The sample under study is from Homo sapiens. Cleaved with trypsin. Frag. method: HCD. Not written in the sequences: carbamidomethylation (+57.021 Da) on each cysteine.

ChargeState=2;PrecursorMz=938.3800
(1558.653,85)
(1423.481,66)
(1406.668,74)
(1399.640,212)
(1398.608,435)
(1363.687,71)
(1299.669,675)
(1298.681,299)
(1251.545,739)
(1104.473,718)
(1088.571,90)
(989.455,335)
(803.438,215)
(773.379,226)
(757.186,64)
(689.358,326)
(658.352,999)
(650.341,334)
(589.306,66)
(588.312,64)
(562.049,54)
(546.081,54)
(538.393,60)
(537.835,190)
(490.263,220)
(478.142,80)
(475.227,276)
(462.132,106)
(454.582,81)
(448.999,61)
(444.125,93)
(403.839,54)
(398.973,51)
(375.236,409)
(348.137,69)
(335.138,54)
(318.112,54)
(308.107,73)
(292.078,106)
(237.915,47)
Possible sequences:
1. GEMCFFDSEDPAN(deam)SLR | 99%
Modifications: deamidation on N13
Calculated mass: 1874.7451 Da
Intensity explained: 54%
Backbone bonds with an ion: 9 of 15
Protein: Integral membrane protein 2A (ITM2A, O43736)
Protein's organism: Homo sapiens
Neutral mass: 1874.745 Da
Order not fixed by the main ion series: G1-M3, S8-E9, P11-A12, S14-R16
Fragment matches: [(292.078, "internal MC"), (308.107, "internal CF"), (318.112, "b3+"), (375.236, "y3+"), (478.142, "b4+"), (490.263, "y4+"), (658.352, "y6+"), (773.379, "y7+"), (989.455, "y9+"), (1104.473, "y10+"), (1251.545, "y11+"), (1398.608, "y12+"), (1558.653, "y13+")]